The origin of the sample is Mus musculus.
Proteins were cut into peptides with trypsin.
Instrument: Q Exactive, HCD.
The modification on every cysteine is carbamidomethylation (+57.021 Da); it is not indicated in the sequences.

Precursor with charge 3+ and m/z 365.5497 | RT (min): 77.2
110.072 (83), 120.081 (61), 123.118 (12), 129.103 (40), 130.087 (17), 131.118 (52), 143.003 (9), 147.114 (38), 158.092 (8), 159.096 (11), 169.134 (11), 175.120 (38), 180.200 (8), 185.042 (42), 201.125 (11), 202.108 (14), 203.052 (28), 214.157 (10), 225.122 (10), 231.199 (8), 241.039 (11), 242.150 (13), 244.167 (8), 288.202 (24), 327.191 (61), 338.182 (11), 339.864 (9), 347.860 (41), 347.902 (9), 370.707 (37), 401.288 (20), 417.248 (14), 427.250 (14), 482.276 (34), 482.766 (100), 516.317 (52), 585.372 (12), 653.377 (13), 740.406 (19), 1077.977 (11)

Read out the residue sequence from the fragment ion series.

With m/z 365.5497 and charge 3+, the precursor has a neutral mass of 1093.627 Da.

y series, read from the C-terminus, beginning at water plus a proton (19.018):
y1 175.120: +156.102 = R
y2 288.202: +113.082 = L/I
y3 401.288: +113.086 = L/I
y4 516.317: +115.029 = D
y5 653.377: +137.060 = H
y6 740.406: +87.029 = S
From the last y ion to the intact peptide (MH+): 354.23 = a stretch of undetermined residues

Putting the steps together: (354.23 Da)SHDLLR. This is not a full sequence. Each L may be isoleucine.

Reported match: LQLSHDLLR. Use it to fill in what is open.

- LQL: calculated 354.227, observed 354.23
The whole peptide comes to 1093.624 Da, against 1093.627 measured.

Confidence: 99%
Peak annotations:
m/z 175.120: y1
m/z 288.202: y2
m/z 401.288: y3
m/z 516.317: y4
m/z 653.377: y5
m/z 327.191: y5 2+
m/z 740.406: y6
m/z 370.707: y6 2+
m/z 427.250: y7 2+
m/z 242.150: b2
m/z 158.092: y1-NH3
m/z 482.276: y8-H2O 2+
m/z 482.766: y8-NH3 2+
m/z 225.122: b2-NH3
m/z 214.157: a2
m/z 201.125: LS internal
m/z 338.182: LSH internal
m/z 110.072: H immonium